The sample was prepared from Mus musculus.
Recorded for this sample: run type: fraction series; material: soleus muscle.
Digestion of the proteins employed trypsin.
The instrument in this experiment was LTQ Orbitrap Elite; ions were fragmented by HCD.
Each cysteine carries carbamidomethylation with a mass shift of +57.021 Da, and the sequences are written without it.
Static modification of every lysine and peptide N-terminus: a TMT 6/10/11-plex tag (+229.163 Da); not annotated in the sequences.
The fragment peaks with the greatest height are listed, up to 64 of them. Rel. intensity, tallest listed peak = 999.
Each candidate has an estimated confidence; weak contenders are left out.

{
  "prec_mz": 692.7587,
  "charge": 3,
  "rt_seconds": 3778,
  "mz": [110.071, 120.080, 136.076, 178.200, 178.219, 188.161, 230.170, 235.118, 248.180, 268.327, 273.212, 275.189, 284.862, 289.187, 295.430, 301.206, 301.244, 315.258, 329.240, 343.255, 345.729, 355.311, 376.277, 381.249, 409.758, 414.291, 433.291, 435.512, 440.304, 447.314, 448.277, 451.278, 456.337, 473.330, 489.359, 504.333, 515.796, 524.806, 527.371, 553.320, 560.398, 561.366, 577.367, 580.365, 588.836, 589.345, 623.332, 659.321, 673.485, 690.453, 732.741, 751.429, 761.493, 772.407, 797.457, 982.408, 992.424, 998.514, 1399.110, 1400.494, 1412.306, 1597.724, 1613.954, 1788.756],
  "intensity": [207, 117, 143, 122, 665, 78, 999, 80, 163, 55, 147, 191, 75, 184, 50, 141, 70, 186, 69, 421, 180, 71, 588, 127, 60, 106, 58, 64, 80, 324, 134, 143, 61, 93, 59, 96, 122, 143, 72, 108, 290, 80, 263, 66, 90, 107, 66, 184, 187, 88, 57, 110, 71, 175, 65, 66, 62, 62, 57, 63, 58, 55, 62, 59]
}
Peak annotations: y1 +K at 376.28; y2 +A at 447.31; y3 +L at 560.40; y4 +L at 673.49; b1 +L at 343.26; b2 +P at 440.30; b3 +H at 577.37; b3^2 at 289.19; b4 +L at 690.45; b4^2 at 345.73; b5 +A at 761.49; b5^2 at 381.25; b6^2 +G at 409.76; b8^2 +TE at 524.81; b9^2 +Q at 588.84; b7-18^2 at 451.28; b8-18^2 at 515.80; a1 at 315.26; internal-PH at 235.12; H immonium at 110.07; intact tag at 230.17
Proposed peptide: LPHLAGTEQNLLLAK
Confidence in the match: 99%
Calculated mass: 2075.2509 Da | Precursor error: +1.6 ppm | Explained intensity: 52% | Bond coverage: 12 of 14 | Protein match: N-acetylated-alpha-linked acidic dipeptidase 2 (Naalad2, Q9CZR2) | Position in protein: 70-84 | Organism: Mus musculus